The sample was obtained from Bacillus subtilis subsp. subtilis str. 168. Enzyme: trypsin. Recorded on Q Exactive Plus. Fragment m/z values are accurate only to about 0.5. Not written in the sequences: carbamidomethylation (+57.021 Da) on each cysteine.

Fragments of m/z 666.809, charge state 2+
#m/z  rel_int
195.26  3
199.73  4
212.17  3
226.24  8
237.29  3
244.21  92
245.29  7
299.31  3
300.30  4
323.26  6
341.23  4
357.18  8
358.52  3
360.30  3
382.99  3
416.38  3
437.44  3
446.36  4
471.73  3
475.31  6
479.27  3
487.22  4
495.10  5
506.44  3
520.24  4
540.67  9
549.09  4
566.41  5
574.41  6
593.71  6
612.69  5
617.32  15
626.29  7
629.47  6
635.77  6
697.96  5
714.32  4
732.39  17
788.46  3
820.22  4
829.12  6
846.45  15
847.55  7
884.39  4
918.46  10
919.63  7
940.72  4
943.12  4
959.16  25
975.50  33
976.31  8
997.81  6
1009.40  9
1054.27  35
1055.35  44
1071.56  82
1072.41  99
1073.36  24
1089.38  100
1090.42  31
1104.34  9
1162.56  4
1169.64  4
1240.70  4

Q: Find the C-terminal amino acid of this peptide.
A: That is lysine (K).

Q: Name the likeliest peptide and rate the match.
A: GNGEENDM(+15.99)LIPK [0.99]

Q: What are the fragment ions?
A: 244.21 -> y2 | 357.18 -> y3 | 617.32 -> y5 | 732.39 -> y6 | 846.45 -> y7 | 975.50 -> y8 | 1104.34 -> y9 | 487.22 -> b5 | 1089.38 -> b10 | 714.32 -> y6-H2O | 959.16 -> b9-NH3 | 1072.41 -> b10-NH3 | 847.55 -> y7 M+1 | 1073.36 -> b10-NH3 M+1 | 1090.42 -> b10 M+1

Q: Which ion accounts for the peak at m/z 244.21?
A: Ion: y2. m/z: 244.21. Corresponds to the last 2 residues (PK), charge 1+.

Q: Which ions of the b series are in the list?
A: b5 and b10.